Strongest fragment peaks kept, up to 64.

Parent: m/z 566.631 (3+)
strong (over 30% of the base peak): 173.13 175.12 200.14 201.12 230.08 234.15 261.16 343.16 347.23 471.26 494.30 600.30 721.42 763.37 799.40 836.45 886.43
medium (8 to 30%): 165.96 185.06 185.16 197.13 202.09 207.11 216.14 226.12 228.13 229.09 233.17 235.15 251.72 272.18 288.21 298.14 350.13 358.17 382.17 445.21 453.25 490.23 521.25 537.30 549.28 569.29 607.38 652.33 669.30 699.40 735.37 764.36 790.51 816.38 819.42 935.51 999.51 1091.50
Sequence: DNKIEYVDNIFLSK (99%)
Mods: none
Elemental formula: C77H120N18O25
Matched intensity: 63%
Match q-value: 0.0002
Measured neutral mass: 1696.871 Da
Identified fragments:
int LS-28 173.13
int NI-28 200.14
int LS 201.12
a2 202.09
y2-18 216.14
int NI 228.13
b2 230.08
int IF-28 233.17
y2 234.15
int IF 261.16
int DNI 343.16
y3 347.23
b3 358.17
b4-18 453.25
b4 471.26
int DNIF 490.23
y4 494.30
b5 600.30
y5 607.38
y6 721.42
a6 735.37
b6 763.37
y7-17 819.42
y7 836.45
y8 935.51
b9 1091.50

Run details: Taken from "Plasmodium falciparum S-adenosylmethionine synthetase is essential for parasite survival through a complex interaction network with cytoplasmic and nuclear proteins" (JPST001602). The sample: organism: Plasmodium falciparum; strain: NF54; extract: streptavidin pull-down of biotinylated proteins; method: nanoLC-MS/MS Orbitrap Exploris 480 DDA positive mode. The digest was prepared with trypsin. MS2 fragmentation method: HCD.